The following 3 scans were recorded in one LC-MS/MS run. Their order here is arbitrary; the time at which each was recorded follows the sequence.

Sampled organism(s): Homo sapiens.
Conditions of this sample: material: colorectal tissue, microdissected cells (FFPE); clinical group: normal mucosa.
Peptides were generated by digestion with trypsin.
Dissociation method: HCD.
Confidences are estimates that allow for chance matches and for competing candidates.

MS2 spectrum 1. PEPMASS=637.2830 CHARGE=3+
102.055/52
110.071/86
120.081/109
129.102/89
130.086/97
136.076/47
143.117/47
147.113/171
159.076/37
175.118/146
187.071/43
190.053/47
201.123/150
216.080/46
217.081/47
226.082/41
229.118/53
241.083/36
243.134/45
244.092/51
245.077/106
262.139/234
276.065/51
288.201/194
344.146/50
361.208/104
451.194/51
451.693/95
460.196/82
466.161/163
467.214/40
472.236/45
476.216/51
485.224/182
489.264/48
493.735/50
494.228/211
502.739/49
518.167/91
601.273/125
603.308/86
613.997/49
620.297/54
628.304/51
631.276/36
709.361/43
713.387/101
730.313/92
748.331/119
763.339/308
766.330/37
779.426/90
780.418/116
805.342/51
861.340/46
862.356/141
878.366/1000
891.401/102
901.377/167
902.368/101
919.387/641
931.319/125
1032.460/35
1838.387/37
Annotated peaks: y1+ +K (147.113); y2+ +D (262.139); y3+ +V (361.208); y4+ +Q (489.264); y5+ +N (603.308); y6+ +C(cam) (763.339); y7+ +D (878.366); b6+ (748.331); b7+ +N (862.356); b8+ +G (919.387); b8++ (460.196); b9+ +I (1032.460); y1-H2O+ (129.102); y1-NH3+ (130.086); y7-NH3+ (861.340); b4-H2O+ (472.236); b5-H2O+ (601.273); b6-H2O+ (730.313); b8-H2O+ (901.377); b8-NH3+ (902.368); b8-H2O++ (451.194); a1+ (102.055); precursor-H2O+++ (631.276); int GE-CO (159.076); int GE (187.071); int ID-CO (201.123); int EN-H2O (226.082); int ID (229.118); int EN (244.092); int DC(cam) (276.065); int DC(cam)NQ (518.167); immonium F (120.081)
Possible peptides:
1. EFRGEENGIDC(cam)NQVDK: confident, 99%
RT: 66.7 min

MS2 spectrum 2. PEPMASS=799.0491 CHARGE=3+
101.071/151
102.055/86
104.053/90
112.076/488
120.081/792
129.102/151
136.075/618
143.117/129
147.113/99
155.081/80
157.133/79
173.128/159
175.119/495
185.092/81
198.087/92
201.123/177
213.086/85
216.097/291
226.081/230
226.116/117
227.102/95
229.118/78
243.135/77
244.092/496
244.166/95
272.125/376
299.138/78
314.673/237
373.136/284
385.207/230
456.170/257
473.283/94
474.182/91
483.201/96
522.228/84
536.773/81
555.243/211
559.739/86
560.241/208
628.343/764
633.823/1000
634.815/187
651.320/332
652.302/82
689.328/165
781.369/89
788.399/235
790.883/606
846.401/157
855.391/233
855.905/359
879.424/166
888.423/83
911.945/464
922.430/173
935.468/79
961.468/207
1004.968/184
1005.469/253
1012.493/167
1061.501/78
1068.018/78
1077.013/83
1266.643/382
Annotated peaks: y1+ +R (175.119); y5+ (473.283); y7+ +WE (788.399); y8+ +F (935.468); y9++ +H (536.773); y11+ +PP (1266.643); y11++ (633.823); y14++ +GQE (790.883); y15++ +E (855.391); y16++ +L (911.945); y17++ +V (961.468); b2+ +NE (244.092); b3+ +E (373.136); b4+ +T (474.182); y12-H2O++ (689.328); y15-H2O++ (846.401); y19-NH3++ (1068.018); b2-H2O+ (226.081); b4-H2O+ (456.170); b5-H2O+ (555.243); a2+ (216.097); int TV-CO (173.128); int TV (201.123); int EP (227.102); int LE (243.135); immonium Q (101.071); immonium E (102.055); immonium F (120.081)
Possible peptides:
1. NEETVLEGQEPPHFWEALGGR: confident, 99%
RT: 174.2 min

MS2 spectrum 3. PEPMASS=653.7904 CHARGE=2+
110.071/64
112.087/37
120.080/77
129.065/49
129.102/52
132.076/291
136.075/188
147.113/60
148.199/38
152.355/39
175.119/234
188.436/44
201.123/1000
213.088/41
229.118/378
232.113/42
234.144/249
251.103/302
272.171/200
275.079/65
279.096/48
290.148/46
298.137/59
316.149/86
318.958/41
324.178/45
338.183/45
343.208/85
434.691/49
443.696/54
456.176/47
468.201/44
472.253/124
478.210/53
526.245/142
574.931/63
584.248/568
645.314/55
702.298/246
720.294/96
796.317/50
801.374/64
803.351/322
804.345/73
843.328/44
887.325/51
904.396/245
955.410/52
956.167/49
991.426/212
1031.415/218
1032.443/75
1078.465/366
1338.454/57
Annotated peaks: y1+ +R (175.119); y2+ +P (272.171); y3+ +A (343.208); y4+ +E (472.253); y6+ +DD (702.298); y7+ +T (803.351); y8+ +T (904.396); y9+ +S (991.426); y10+ +S (1078.465); b2+ +N(deam)L (229.118); b3+ +S (316.149); b7+ (720.294); y8-H2O++ (443.696); b3-H2O+ (298.137); a2+ (201.123); immonium R-NH3 (112.087)
Possible peptides:
1. N(deam)LSSTTDDEAPR: confident, 99%
RT: 55.6 min